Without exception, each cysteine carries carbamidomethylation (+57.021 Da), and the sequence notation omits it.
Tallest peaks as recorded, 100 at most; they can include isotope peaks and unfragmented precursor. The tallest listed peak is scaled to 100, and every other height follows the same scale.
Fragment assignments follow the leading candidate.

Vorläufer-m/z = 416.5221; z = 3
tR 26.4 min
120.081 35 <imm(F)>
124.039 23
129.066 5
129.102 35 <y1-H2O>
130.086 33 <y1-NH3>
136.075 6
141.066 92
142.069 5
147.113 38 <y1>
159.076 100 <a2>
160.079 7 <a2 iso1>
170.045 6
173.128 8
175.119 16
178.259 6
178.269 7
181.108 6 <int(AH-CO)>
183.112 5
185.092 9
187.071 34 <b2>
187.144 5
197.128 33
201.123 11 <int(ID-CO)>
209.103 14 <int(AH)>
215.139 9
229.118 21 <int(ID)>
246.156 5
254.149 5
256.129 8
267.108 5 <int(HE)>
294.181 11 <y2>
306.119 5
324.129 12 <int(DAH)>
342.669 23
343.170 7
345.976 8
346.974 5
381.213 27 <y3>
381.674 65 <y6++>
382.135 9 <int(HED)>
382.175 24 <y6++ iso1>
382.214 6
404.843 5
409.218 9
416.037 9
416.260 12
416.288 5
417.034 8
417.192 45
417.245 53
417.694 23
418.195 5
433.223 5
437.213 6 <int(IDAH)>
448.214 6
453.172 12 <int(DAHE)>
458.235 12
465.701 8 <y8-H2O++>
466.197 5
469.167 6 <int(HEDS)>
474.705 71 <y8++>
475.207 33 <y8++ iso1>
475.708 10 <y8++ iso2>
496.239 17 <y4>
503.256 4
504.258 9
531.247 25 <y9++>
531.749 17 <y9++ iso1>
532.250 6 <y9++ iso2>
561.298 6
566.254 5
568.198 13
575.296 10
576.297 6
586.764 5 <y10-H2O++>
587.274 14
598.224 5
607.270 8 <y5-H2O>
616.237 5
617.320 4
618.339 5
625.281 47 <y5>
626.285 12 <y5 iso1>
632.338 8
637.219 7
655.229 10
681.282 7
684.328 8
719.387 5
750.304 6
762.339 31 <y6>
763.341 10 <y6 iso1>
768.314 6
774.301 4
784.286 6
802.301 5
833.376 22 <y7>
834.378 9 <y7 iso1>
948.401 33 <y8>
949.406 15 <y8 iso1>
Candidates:
  GEIDAHEDSFK 99%
Mods: none | Precursor error: -1.7 ppm | Bonds covered: 9 of 10 | Protein match: Spectrin alpha chain, non-erythrocytic 1 (SPTAN1, A0A2I3MT40) | Protein positions: 544-554 | Residues whose order the peaks leave open: G1-E2

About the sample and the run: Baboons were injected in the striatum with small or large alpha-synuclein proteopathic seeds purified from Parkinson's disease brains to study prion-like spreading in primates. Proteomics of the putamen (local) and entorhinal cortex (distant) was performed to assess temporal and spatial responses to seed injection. Recorded for this sample: organism: Papio (baboon). Cleaved with trypsin. Spectra were acquired by HCD fragmentation; the instrument was Orbitrap Fusion Lumos.